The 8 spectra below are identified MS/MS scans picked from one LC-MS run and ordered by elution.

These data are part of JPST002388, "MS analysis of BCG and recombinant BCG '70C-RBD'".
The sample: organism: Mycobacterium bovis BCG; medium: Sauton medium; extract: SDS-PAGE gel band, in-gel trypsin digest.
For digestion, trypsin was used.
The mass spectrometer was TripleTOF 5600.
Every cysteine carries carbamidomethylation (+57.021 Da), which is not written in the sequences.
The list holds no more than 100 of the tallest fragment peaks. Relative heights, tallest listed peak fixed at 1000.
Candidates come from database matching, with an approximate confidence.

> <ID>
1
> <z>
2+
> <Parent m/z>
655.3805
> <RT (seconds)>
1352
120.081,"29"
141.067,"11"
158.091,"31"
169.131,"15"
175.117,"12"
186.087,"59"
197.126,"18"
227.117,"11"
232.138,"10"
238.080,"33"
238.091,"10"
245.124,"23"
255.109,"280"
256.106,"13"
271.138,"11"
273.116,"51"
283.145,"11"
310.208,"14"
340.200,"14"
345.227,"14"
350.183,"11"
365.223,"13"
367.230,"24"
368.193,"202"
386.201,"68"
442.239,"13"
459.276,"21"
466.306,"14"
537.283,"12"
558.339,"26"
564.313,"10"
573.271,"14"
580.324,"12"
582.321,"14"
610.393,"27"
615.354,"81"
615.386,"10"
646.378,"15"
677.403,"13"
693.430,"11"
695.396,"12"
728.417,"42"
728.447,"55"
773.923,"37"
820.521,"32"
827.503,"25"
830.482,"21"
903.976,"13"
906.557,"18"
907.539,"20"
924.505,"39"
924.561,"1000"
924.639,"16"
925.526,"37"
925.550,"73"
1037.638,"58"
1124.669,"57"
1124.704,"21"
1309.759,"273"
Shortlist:
- NASIPVLGVNLGR - confident
Identified fragments: 158.091 (a2) | 169.131 (internal PV-CO) | 175.117 (y1) | 186.087 (b2) | 197.126 (internal PV) | 232.138 (y2) | 245.124 (a3) | 255.109 (b3-H2O) | 271.138 (internal GVN) | 273.116 (b3) | 310.208 (internal IPV) | 345.227 (y3) | 367.230 (internal PVLG) | 368.193 (b4-H2O) | 386.201 (b4) | 442.239 (y4-NH3) | 459.276 (y4) | 466.306 (internal PVLGV) | 558.339 (y5) | 564.313 (b6-H2O) | 582.321 (b6) | 615.354 (y6) | 646.378 (parent-H2O(2+)) | 677.403 (b7-H2O) | 695.396 (b7) | 728.447 (y7) | 827.503 (y8) | 907.539 (y9-NH3) | 924.561 (y9) | 925.550 (y9 13C) | 1037.638 (y10) | 1124.669 (y11) | 1309.759 (parent)

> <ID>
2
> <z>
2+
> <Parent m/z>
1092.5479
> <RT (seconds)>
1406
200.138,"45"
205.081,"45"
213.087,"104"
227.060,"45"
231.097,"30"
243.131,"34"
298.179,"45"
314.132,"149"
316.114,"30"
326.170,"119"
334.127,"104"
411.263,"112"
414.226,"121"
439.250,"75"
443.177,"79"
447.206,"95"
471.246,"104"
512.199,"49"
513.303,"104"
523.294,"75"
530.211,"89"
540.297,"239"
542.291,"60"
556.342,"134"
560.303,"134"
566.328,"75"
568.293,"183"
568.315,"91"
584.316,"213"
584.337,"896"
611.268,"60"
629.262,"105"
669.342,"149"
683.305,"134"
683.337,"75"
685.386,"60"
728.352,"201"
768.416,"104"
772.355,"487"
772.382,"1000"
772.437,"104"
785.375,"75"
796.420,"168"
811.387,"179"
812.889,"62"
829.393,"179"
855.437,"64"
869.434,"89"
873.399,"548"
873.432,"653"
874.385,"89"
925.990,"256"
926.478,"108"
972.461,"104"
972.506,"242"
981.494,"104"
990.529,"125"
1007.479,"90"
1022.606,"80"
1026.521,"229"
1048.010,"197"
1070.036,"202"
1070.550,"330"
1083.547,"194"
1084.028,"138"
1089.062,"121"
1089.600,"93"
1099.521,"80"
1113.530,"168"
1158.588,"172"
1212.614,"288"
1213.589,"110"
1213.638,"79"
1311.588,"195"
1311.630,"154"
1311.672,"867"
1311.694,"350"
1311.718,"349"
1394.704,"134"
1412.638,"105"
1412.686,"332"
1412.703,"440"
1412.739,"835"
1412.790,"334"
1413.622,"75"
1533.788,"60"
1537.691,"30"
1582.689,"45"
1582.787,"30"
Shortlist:
- AKVDGIPDTESVVTPDLLEDA - confident
Identified fragments: 200.138 (b2) | 205.081 (y2) | 213.087 (internal PD) | 231.097 (internal TE) | 243.131 (internal LE) | 298.179 (internal VTP) | 314.132 (internal PDT) | 316.114 (y3-H2O) | 326.170 (internal IPD) | 334.127 (y3) | 414.226 (b4) | 439.250 (internal PDLL) | 443.177 (internal PDTE) | 447.206 (y4) | 471.246 (b5) | 530.211 (internal PDTES) | 542.291 (y5-H2O) | 556.342 (a6) | 560.303 (y5) | 566.328 (b6-H2O) | 568.293 (internal PDLLE) | 584.337 (b6) | 768.416 (a8) | 772.382 (y7) | 796.420 (b8) | 812.889 (b16(2+)) | 855.437 (y8-H2O) | 869.434 (b17(2+)) | 873.432 (y8) | 925.990 (b18(2+)) | 926.478 (b18(2+) 13C) | 972.506 (y9) | 981.494 (b19-H2O(2+)) | 990.529 (b19(2+)) | 1026.521 (b10) | 1048.010 (b20(2+)) | 1083.547 (parent-H2O(2+)) | 1084.028 (parent-NH3(2+)) | 1113.530 (b11) | 1158.588 (y11) | 1212.614 (b12) | 1311.672 (b13) | 1394.704 (b14-H2O) | 1412.739 (b14) | 1582.787 (y15-H2O)

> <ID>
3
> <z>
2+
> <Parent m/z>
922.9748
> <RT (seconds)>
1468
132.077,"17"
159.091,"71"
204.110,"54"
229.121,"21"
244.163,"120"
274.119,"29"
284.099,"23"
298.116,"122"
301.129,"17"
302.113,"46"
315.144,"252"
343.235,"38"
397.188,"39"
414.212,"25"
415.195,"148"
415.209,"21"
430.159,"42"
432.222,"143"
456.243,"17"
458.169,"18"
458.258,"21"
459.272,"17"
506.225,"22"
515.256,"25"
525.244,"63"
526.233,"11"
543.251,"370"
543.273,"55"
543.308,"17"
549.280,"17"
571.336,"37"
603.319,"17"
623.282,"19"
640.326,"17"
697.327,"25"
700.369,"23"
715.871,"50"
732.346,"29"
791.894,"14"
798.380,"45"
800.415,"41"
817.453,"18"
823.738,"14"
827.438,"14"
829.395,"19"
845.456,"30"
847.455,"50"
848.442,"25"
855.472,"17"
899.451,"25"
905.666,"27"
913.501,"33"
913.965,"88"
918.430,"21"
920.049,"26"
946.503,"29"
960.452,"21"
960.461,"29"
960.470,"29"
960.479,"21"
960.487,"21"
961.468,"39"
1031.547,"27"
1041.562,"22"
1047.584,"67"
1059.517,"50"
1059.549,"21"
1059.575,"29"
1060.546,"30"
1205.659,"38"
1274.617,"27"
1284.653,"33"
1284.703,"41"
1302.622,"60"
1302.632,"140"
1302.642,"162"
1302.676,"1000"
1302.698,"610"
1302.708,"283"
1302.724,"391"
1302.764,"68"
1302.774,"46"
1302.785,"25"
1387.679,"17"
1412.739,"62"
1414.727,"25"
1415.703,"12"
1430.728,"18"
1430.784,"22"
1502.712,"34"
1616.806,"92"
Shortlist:
- LDWQPGTTVFEIDVPK - confident
Identified fragments: 159.091 (Imm-W) | 229.121 (b2) | 244.163 (y2) | 343.235 (y3) | 397.188 (b3-H2O) | 415.195 (b3) | 456.243 (internal PGTTV) | 458.258 (y4) | 515.256 (a4) | 525.244 (b4-H2O) | 526.233 (b4-NH3) | 543.251 (b4) | 571.336 (y5) | 603.319 (y11(2+)) | 623.282 (b5-NH3) | 640.326 (b5) | 697.327 (b6) | 700.369 (y6) | 715.871 (y13(2+)) | 798.380 (b7) | 800.415 (y14-NH3(2+)) | 847.455 (y7) | 899.451 (b8) | 913.965 (parent-H2O(2+)) | 946.503 (y8) | 1047.584 (y9) | 1205.659 (y11) | 1274.617 (b11) | 1284.703 (y12-H2O) | 1302.698 (y12) | 1387.679 (b12) | 1412.739 (y13-H2O) | 1430.728 (y13) | 1502.712 (b13) | 1616.806 (y14)

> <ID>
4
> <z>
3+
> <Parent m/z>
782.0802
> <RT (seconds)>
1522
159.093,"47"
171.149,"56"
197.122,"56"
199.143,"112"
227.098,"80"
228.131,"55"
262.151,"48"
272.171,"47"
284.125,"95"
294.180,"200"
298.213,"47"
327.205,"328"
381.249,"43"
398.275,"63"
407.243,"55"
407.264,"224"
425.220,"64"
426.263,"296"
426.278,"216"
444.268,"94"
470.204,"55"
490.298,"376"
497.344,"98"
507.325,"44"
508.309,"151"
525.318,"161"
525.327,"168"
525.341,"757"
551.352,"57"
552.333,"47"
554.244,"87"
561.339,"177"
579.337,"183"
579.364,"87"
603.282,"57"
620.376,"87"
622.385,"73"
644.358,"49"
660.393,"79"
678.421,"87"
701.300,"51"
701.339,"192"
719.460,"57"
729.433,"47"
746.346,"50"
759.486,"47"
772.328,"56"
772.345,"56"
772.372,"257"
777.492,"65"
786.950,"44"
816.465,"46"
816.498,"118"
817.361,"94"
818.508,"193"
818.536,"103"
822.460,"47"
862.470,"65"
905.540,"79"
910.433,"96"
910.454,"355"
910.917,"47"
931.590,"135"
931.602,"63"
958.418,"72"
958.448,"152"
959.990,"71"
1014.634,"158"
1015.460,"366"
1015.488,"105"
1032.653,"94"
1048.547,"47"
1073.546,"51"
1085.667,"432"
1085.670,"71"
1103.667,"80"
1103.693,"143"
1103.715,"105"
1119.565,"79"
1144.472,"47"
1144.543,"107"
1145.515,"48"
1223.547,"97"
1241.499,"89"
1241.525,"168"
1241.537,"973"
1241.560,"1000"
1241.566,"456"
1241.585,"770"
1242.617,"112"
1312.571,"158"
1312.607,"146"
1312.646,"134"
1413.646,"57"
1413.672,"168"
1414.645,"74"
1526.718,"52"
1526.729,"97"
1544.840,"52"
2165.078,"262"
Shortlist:
- VVQVVPPVITAPEGWAFEYSR - confident
Identified fragments: 159.093 (Imm-W) | 171.149 (a2) | 199.143 (b2) | 262.151 (y2) | 284.125 (internal PEG) | 294.180 (internal VPP) | 327.205 (b3) | 398.275 (a4) | 407.264 (internal PPVI) | 425.220 (y3) | 426.278 (b4) | 470.204 (internal PEGW) | 497.344 (a5) | 507.325 (b5-H2O) | 508.309 (b5-NH3) | 525.341 (b5) | 554.244 (y4) | 622.385 (b6) | 701.339 (y5) | 719.460 (b7) | 772.372 (y6) | 818.508 (b8) | 910.454 (y16(2+)) | 931.602 (b9) | 958.448 (y7) | 959.990 (y17(2+)) | 1014.634 (b10-H2O) | 1015.460 (y8) | 1032.653 (b10) | 1073.546 (y19(2+)) | 1085.670 (b11-H2O) | 1103.693 (b11) | 1144.472 (y9) | 1223.547 (y10-H2O) | 1241.560 (y10) | 1312.607 (y11) | 1413.646 (y12) | 1414.645 (y12 13C) | 1526.729 (y13)

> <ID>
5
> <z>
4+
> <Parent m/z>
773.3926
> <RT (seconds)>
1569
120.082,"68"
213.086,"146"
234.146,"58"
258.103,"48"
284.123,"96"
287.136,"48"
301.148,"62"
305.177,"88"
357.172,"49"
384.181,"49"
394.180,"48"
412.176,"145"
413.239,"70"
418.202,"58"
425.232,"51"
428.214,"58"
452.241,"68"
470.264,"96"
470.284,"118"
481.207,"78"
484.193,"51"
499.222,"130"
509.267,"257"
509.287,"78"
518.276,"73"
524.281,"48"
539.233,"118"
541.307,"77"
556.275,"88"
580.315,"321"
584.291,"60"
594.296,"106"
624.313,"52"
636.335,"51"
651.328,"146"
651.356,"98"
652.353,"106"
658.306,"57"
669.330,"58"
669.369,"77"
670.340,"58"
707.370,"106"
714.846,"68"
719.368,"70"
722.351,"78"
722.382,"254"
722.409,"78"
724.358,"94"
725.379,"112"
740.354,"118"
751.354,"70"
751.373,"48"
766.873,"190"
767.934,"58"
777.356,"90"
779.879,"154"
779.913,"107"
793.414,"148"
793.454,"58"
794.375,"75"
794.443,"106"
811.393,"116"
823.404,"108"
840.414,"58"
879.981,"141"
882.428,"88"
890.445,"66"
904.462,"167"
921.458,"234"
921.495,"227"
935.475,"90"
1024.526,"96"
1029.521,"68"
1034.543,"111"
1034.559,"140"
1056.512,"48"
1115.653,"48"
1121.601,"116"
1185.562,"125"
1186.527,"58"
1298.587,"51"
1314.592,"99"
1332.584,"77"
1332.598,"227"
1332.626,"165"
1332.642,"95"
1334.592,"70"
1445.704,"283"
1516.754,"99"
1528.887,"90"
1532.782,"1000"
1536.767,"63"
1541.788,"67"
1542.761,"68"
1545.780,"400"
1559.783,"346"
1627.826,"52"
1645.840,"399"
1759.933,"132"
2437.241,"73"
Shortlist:
- GLGEAQLGNSSGNFLLPDAQSIQAAAAGFASK - confident
Identified fragments: 120.082 (Imm-F) | 213.086 (internal PD) | 234.146 (y2) | 284.123 (internal PDA) | 287.136 (internal AQS) | 305.177 (y3) | 357.172 (b4) | 428.214 (b5) | 452.241 (y4) | 499.222 (internal PDAQS) | 509.267 (y5) | 539.233 (b6-NH3) | 556.275 (b6) | 580.315 (y6) | 651.356 (y7) | 652.353 (b7-NH3) | 669.369 (b7) | 722.382 (y8) | 766.873 (y16(2+)) | 793.414 (y9) | 823.404 (y17(2+)) | 840.414 (b9) | 879.981 (y18(2+)) | 904.462 (y10-NH3) | 921.495 (y10) | 1034.559 (y11) | 1121.601 (y12) | 1185.562 (b13) | 1314.592 (b14-H2O) | 1332.626 (b14) | 1445.704 (b15) | 1532.782 (y16) | 1541.788 (b16-NH3) | 1545.780 (parent(2+)) | 1627.826 (y17-H2O) | 1645.840 (y17)

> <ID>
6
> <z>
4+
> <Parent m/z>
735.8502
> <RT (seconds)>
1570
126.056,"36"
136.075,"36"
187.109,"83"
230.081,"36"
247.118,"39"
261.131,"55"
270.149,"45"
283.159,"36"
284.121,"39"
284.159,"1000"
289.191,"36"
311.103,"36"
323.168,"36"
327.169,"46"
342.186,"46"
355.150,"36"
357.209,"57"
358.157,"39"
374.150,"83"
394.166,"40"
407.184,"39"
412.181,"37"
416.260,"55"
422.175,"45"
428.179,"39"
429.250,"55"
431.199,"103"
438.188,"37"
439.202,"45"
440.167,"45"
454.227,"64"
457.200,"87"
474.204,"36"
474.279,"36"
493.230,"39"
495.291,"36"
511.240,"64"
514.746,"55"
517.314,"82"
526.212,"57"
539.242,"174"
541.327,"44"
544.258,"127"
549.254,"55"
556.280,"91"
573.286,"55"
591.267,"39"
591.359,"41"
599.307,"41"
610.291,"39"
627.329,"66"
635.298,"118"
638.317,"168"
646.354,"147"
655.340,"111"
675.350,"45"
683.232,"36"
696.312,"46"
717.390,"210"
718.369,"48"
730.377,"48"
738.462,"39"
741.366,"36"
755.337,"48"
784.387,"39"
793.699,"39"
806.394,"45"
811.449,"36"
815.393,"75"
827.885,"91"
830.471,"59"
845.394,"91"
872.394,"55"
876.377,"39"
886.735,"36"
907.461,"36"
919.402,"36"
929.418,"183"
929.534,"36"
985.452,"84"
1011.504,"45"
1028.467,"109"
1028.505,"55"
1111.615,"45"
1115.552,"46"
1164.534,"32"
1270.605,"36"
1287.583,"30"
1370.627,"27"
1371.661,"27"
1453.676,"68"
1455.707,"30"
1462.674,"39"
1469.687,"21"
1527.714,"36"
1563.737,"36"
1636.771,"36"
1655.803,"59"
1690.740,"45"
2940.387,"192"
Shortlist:
- VGNADVVCGGVSTANATVYM(ox)IDSVLM(ox)PPA - confident
Identified fragments: 136.075 (Imm-Y) | 187.109 (y2) | 261.131 (internal M(ox)I) | 284.159 (y3) | 311.103 (internal YM(ox)) | 342.186 (b4) | 374.150 (internal VCGG) | 431.199 (y4) | 439.202 (b5-H2O) | 440.167 (b5-NH3) | 457.200 (b5) | 474.204 (internal DVVC) | 539.242 (b6-NH3) | 544.258 (y5) | 556.280 (b6) | 638.317 (b7-NH3) | 655.340 (b7) | 730.377 (y7) | 815.393 (b8) | 845.394 (y8) | 872.394 (b9) | 929.418 (b10) | 1028.467 (b11) | 1115.552 (b12) | 1270.605 (b14-NH3) | 1287.583 (b14) | 1455.707 (b16-NH3) | 1636.771 (y15-NH3) | 1655.803 (b18-NH3) | 2940.387 (parent)

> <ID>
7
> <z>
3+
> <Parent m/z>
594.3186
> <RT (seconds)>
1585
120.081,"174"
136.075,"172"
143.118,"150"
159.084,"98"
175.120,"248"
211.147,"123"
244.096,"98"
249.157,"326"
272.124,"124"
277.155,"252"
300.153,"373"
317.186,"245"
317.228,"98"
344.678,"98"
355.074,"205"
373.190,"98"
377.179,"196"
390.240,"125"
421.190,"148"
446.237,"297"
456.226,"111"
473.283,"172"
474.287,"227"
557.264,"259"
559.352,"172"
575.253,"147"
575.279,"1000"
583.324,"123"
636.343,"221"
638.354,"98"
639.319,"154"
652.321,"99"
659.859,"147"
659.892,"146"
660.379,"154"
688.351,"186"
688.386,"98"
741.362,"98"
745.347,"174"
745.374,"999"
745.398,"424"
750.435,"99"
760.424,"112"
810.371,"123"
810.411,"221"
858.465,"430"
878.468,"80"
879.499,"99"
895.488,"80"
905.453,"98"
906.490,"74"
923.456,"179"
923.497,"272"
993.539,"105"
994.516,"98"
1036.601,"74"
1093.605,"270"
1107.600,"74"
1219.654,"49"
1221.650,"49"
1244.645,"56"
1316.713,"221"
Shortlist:
- YLLFSGELIGIEEAAR - confident
Identified fragments: 120.081 (Imm-F) | 136.075 (Imm-Y) | 175.120 (y1) | 249.157 (a2) | 272.124 (internal EAA) | 277.155 (b2) | 300.153 (internal GEL) | 317.186 (y3) | 344.678 (y6(2+)) | 373.190 (y7(2+)) | 390.240 (b3) | 446.237 (y4) | 557.264 (y5-H2O) | 575.279 (y5) | 688.351 (y6) | 745.374 (y7) | 810.411 (b7) | 858.465 (y8) | 895.488 (a8) | 905.453 (b8-H2O) | 923.497 (b8) | 1036.601 (b9) | 1093.605 (b10) | 1244.645 (y12)

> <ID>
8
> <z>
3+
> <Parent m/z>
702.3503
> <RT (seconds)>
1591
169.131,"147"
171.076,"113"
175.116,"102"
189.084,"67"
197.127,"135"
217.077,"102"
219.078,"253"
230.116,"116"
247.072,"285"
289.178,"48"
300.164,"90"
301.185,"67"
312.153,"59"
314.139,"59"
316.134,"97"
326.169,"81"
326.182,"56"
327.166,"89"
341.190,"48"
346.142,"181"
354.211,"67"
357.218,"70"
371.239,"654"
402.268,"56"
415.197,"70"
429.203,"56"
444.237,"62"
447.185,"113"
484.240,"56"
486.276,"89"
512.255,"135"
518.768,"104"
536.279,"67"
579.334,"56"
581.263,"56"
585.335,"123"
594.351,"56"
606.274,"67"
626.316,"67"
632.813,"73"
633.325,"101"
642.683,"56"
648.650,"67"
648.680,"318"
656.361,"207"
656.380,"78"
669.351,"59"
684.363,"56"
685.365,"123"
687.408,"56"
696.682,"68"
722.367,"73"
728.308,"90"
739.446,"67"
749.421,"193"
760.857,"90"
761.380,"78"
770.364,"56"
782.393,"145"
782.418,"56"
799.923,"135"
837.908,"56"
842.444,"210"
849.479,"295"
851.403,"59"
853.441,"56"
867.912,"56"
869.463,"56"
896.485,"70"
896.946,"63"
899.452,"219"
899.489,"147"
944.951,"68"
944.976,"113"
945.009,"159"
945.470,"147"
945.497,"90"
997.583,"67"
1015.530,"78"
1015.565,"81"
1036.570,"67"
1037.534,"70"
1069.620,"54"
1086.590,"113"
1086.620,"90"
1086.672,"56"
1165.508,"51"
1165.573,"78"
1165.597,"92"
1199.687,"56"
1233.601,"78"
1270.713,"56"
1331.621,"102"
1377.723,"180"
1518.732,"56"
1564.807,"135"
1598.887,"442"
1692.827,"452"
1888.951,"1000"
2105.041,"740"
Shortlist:
- TDPVEWLVEHGWAVDPVR - confident
Identified fragments: 175.116 (y1) | 189.084 (a2) | 217.077 (b2) | 312.153 (internal DPV) | 314.139 (b3) | 326.169 (internal PVE) | 354.211 (y3-NH3) | 371.239 (y3) | 415.197 (internal VEW) | 486.276 (y4) | 512.255 (internal PVEW) | 518.768 (y9(2+)) | 585.335 (y5) | 632.813 (y11(2+)) | 633.325 (y11(2+) 13C) | 656.380 (y6) | 696.682 (parent-NH3(3+)) | 728.308 (b6) | 760.857 (b13(2+)) | 782.418 (y13(2+)) | 837.908 (y14-H2O(2+)) | 842.444 (y7) | 867.912 (b15(2+)) | 896.485 (y15(2+)) | 899.489 (y8) | 944.976 (y16(2+)) | 945.470 (y16(2+) 13C) | 1036.570 (y9) | 1165.573 (y10) | 1377.723 (y12) | 1692.827 (y14) | 1888.951 (y16) | 2105.041 (parent)